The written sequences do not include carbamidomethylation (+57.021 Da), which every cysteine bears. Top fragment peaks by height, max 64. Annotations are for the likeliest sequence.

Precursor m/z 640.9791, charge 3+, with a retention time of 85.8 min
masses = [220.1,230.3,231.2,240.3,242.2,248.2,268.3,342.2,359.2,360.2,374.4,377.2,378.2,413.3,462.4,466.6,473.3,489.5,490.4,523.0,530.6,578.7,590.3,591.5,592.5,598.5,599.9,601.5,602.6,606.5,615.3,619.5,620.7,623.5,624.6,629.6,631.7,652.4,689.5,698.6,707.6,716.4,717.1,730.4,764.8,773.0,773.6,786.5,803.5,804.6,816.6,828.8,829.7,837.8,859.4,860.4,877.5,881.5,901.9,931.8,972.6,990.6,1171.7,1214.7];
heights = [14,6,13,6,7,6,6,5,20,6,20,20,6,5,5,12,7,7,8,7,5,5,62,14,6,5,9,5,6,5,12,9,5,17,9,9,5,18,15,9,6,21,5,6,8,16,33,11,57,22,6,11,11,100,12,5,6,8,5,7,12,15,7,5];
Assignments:
a(2)	220.1
y(2)-H2O	242.2
b(2)	248.2
b(3)-H2O	359.2
b(3)-H2O 13C	360.2
y(3)	374.4
b(3)	377.2
b(3) 13C	378.2
y(8)²⁺	466.6
y(4)	489.5
b(4)	490.4
y(9)²⁺	523.0
y(5)	590.3
y(5) 13C	591.5
b(5)	619.5
y(6)	689.5
y(12)²⁺	716.4
b(6)-H2O	730.4
y(13)²⁺	773.0
y(7)-NH3	786.5
y(7)	803.5
y(7) 13C	804.6
y(14)²⁺	837.8
b(7)-H2O	859.4
b(7)-H2O 13C	860.4
b(7)	877.5
y(8)	931.8
b(8)-H2O	972.6
b(8)	990.6
Sequence: CSELEEELKNVTN[Deamidated]NLK
Certainty: moderate
Competing matches: CSELEEELKNVTNN[Deamidated]LK (very weak)
These differ only in where the modification sits.
Protein match: Tropomyosin alpha-3 chain (Tpm3, P21107); Position in protein: 191-206; Species: Mus musculus

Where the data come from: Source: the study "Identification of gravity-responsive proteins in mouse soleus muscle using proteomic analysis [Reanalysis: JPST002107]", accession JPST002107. Species of origin: Mus musculus. Protease for the digest: trypsin. Note that the data were acquired on LTQ Orbitrap Elite with CID fragmentation. MS2 resolution: low (0.5 m/z tolerance).